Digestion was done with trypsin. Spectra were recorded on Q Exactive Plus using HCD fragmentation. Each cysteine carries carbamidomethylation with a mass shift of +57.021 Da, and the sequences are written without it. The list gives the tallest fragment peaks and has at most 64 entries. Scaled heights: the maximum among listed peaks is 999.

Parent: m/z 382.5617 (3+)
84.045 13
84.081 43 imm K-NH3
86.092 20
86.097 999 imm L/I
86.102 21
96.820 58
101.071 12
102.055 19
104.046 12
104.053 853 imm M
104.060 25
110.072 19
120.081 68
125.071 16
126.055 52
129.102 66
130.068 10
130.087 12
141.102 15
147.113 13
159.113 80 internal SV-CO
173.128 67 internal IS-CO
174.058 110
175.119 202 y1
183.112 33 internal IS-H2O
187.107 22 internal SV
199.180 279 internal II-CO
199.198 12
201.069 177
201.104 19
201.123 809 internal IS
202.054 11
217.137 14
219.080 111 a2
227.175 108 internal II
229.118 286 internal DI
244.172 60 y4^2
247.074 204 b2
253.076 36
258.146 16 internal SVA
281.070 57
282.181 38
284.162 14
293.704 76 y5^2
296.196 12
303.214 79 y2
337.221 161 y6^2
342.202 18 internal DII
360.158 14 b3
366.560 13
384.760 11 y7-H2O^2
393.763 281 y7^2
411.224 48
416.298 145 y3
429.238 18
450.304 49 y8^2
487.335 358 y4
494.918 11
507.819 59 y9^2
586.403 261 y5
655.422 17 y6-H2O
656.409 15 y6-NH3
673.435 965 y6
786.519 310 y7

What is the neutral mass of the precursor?
Neutral mass = 3 × (m/z − 1.00728) = 1144.663 Da.

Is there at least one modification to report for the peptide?
No, there is none to report.

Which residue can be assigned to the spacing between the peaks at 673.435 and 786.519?
The residue matching the gap of 113.084 is leucine or isoleucine (L/I), residue mass 113.084.

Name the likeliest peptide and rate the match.
MDIISVALKR
Est. probability: 99%

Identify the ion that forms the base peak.
m/z 86.097 is imm L/I: the immonium ion of leucine or isoleucine.